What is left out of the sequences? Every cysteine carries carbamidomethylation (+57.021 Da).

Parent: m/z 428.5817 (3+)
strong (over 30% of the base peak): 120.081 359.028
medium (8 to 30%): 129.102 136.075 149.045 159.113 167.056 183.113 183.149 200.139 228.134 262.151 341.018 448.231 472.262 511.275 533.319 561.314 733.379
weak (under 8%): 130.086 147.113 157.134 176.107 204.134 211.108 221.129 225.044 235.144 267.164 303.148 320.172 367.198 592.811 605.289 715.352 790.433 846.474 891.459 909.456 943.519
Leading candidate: LNIPIKEVDSR (very strong)
Modified residues: none
Monoisotopic mass: 1282.7245 Da
Bonds covered: 6 of 10
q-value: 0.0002
Measured neutral mass: 1282.723 Da
Assigned peaks:
| m/z | ion |
|---|---|
| 262.151 | y2 +SR |
| 605.289 | y5 +EVD |
| 303.148 | y5²⁺ |
| 733.379 | y6 +K |
| 367.198 | y6²⁺ |
| 846.474 | y7 +I |
| 943.519 | y8 +P |
| 472.262 | y8²⁺ |
| 228.134 | b2 +LN |
| 211.108 | b2-NH3 |
| 200.139 | a2 |

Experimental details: Proteins were digested with trypsin. These spectra were measured on Q Exactive HF.